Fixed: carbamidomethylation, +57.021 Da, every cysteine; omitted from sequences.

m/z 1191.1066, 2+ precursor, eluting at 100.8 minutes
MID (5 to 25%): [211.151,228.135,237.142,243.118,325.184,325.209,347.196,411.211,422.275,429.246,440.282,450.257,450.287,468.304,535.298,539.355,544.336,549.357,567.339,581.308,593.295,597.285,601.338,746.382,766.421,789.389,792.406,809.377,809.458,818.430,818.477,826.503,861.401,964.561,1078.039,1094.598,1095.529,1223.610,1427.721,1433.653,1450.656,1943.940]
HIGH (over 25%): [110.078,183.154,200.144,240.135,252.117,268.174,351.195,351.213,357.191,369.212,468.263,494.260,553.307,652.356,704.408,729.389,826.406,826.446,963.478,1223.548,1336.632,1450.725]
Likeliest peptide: NIPIGTVVHNIEMHPGAGGQLAR
Conf.: 99%
Mods: none
Molecular formula: C103H169N33O30S
Intensity explained: 34%
Backbone bonds with an ion: 11 of 22
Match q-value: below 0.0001
From protein: Large ribosomal subunit protein uL2 (rplB, P56030)
Position in protein: 135-157
Protein's organism: Helicobacter pylori
Measured neutral mass: 2380.199 Da
Order not fixed by the main ion series: N1-I2, G5-H9, E12-M13, G16-A17, G19-R23
Annotated peaks: 544.34 is y5; 601.34 is y6; 729.39 is y8; 826.45 is y9; 963.48 is y10; 1223.61 is y12; 1336.63 is y13; 1450.73 is y14; 1943.94 is y19; 228.14 is b2; 325.18 is b3; 809.46 is y9-NH3; 1433.65 is y14-NH3; 818.43 is b15-NH3++; 1095.53 is b22-NH3++; 200.14 is a2; 369.21 is int PIGT; 567.34 is int PIGTVV

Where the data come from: Sample conditions: organism: Helicobacter pylori. Proteins were digested with trypsin.